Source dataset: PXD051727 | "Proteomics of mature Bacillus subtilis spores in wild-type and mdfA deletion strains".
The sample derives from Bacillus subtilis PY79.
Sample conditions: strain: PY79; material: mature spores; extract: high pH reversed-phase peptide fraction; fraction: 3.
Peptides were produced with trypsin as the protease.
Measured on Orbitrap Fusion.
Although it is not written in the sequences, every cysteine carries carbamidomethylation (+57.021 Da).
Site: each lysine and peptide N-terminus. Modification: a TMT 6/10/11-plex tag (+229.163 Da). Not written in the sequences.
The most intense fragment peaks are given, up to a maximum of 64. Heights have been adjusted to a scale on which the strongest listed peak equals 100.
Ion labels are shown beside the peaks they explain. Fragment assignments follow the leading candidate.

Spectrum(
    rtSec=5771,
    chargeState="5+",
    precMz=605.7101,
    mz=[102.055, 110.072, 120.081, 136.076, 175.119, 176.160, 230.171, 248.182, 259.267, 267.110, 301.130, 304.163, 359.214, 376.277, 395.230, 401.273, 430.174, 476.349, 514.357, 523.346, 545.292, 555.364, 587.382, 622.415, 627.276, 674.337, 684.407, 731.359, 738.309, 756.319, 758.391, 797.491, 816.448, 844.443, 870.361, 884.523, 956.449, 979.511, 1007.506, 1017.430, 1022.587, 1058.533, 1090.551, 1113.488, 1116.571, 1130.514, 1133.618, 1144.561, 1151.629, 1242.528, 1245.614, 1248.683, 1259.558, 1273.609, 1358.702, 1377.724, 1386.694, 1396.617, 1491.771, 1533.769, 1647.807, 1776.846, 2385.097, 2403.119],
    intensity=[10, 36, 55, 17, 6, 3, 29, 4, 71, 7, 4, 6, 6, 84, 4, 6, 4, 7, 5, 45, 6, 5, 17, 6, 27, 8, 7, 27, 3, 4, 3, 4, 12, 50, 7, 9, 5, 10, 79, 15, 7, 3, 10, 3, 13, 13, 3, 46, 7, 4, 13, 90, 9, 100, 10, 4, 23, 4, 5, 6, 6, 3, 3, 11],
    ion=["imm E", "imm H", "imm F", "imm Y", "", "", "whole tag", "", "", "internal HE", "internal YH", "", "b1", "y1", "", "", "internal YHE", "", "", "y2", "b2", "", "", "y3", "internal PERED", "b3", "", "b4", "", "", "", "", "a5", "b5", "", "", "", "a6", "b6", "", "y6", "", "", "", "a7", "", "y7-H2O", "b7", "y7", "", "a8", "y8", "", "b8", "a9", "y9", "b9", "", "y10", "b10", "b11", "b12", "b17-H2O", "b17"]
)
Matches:
* EWEGLYHEIFNEPEREDVFK (confidence 99%)
Calculated monoisotopic mass: 3023.5071 Da; Precursor error: +2.3 ppm; Bond coverage: 17 of 19; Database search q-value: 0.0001; Protein: Phospholipase YtpA (ytpA, O34705); Organism: Bacillus subtilis; Precursor neutral mass: 3023.514 Da